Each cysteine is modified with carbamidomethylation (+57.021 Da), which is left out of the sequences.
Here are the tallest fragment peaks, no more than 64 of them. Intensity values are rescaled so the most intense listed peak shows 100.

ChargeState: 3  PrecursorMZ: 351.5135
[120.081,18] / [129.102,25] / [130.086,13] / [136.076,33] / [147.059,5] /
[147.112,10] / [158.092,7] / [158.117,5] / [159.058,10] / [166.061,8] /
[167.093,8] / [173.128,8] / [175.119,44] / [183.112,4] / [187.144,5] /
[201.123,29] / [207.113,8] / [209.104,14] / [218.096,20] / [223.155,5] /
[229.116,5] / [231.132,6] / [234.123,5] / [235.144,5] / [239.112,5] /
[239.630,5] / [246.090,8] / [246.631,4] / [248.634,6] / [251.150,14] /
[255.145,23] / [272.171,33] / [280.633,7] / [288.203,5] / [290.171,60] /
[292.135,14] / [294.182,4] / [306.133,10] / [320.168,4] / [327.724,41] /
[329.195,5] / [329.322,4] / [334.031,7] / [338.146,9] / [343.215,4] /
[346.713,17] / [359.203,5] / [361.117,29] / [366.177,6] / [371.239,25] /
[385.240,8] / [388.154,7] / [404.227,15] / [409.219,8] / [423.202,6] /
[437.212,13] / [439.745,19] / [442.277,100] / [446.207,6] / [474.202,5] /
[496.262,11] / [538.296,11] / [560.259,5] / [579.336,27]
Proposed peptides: {"[+43.0058]-MADLHAVPR": "near certain, 99%"}
Mods: carbamylation on the N-terminus | Formula: C44H73N15O13S | Mass error: -4.4 ppm | Intensity explained: 60% | Source protein: Dihydropyrimidinase-related protein 3 (DPYSL3, Q14195) | Residues: 488-496 | Order taken from the database: none
Labelled peaks: 442.277 (y4) | 290.171 (y5^2) | 175.119 (y1) | 272.171 (y2) | 361.117 (b3) | 201.123 (int. DL-CO) | 579.336 (y5) | 371.239 (y3) | 255.145 (y2-NH3) | 218.096 (a2) | 439.745 (y8^2) | 346.713 (y6^2) | 404.227 (y7^2) | 209.104 (int. HA) | 251.150 (int. LH) | 437.212 (int. ADLH) | 306.133 (b5^2) | 246.090 (b2) | 158.092 (y1-NH3) | 366.177 (int. DLH) | 446.207 (a4) | 223.155 (int. LH-CO) | 229.116 (int. DL) | 147.059 (a1) | 474.202 (b4)

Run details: Organism of origin: Homo sapiens. Sample details: run type: fraction series; strain: HEK293; material: cells; dose: 250 µg peptide; fraction: 06. Proteolysis: trypsin. Fragmentation mode: HCD.